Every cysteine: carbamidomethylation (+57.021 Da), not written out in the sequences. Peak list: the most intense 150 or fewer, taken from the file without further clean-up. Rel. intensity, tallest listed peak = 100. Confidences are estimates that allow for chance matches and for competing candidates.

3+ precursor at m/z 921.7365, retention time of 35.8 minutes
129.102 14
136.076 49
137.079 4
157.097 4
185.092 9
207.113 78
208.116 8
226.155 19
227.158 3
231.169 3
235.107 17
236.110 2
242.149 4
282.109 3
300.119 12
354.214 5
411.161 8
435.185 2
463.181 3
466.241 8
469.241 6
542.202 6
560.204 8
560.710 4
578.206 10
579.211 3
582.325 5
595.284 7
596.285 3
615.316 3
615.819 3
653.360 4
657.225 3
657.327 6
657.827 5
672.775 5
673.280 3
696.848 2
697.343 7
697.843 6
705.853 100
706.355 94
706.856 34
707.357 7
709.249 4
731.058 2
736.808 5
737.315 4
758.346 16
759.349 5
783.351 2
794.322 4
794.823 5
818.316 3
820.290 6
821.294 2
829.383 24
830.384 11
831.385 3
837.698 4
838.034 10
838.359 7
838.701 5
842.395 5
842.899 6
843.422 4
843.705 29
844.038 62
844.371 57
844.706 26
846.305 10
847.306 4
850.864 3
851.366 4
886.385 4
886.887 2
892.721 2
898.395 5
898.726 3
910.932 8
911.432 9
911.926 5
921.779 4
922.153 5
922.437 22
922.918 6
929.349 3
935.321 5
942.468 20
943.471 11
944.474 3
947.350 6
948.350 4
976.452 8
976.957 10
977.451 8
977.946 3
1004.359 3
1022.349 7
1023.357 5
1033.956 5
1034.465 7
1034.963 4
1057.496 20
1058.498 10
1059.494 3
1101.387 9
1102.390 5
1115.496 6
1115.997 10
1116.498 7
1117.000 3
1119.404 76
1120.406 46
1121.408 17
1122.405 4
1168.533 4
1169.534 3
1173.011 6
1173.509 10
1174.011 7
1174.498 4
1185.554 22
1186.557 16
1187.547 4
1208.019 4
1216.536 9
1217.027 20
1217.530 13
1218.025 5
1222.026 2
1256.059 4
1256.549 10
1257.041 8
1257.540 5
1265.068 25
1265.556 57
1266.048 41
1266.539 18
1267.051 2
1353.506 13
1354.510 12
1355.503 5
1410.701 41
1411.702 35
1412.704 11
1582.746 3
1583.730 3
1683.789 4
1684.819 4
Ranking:
1. AYPSDYDMHTGDPKQDLAYERQY (0.99)
Elemental formula: C121H171N31O42S
Precursor mass error: -1.5 ppm
Matched intensity: 69%
Backbone bonds with an ion: 18 of 22
Protein: Eukaryotic translation initiation factor 3 subunit L (EIF3L, Q9Y262)
Protein's organism: Homo sapiens
Peaks accounted for: 136.076 Imm-Y, 137.079 Imm-Y isotope, 157.097 int(PS-CO), 185.092 int(PS), 207.113 a2, 208.116 a2 isotope, 226.155 int(PK), 227.158 int(PK) isotope, 235.107 b2, 236.110 b2 isotope, 282.109 int(PSD-H2O), 300.119 int(PSD), 354.214 int(PKQ), 411.161 int(HTGD), 463.181 int(YPSD), 466.241 y3, 469.241 int(DPKQ), 578.206 int(PSDYD), 579.211 int(PSDYD) isotope, 582.325 int(PKQDL), 595.284 y4, 596.285 y4 isotope, 653.360 int(PKQDLA), 657.327 y10^2+, 657.827 y10^2+ isotope, 696.848 y11-H2O^2+, 697.343 y11-NH3^2+, 697.843 y11-NH3^2+ isotope, 705.853 y11^2+, 706.355 y11^2+ isotope, 706.856 y11^2+ 2nd isotope, 707.357 y11^2+ 3rd isotope, 709.249 int(PSDYDM), 758.346 y5, 759.349 y5 isotope, 829.383 y6, 830.384 y6 isotope, 831.385 y6 2nd isotope, 842.395 y14^2+, 842.899 y14^2+ isotope, 843.705 y21^3+, 844.038 y21^3+ isotope, 844.371 y21^3+ 2nd isotope, 844.706 y21^3+ 3rd isotope, 910.932 y15^2+, 911.432 y15^2+ isotope, 911.926 y15^2+ 2nd isotope, 942.468 y7, 943.471 y7 isotope, 944.474 y7 2nd isotope, 976.452 y16^2+, 976.957 y16^2+ isotope, 977.451 y16^2+ 2nd isotope, 977.946 y16^2+ 3rd isotope, 1033.956 y17^2+, 1034.465 y17^2+ isotope, 1034.963 y17^2+ 2nd isotope, 1057.496 y8, 1058.498 y8 isotope, 1059.494 y8 2nd isotope, 1115.496 y18^2+, 1115.997 y18^2+ isotope, 1116.498 y18^2+ 2nd isotope, 1117.000 y18^2+ 3rd isotope, 1168.533 y9-NH3, 1169.534 y9-NH3 isotope, 1173.011 y19^2+, 1173.509 y19^2+ isotope, 1174.011 y19^2+ 2nd isotope, 1185.554 y9, 1186.557 y9 isotope, 1208.019 y20-NH3^2+, 1216.536 y20^2+, 1217.027 y20^2+ isotope, 1217.530 y20^2+ 2nd isotope, 1218.025 y20^2+ 3rd isotope, 1256.549 y21-NH3^2+, 1257.041 y21-NH3^2+ isotope, 1257.540 y21-NH3^2+ 2nd isotope, 1353.506 b12, 1354.510 b12 isotope, 1355.503 b12 2nd isotope, 1410.701 y11, 1411.702 y11 isotope, 1412.704 y11 2nd isotope, 1582.746 y13, 1683.789 y14

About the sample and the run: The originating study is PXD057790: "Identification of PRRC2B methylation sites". This one is from Homo sapiens. Recorded for this sample: strain: HEK 293T; extract: chymotrypsin digest. The peptides come from proteins digested with chymotrypsin. Spectra were acquired by HCD fragmentation; the instrument was Q Exactive.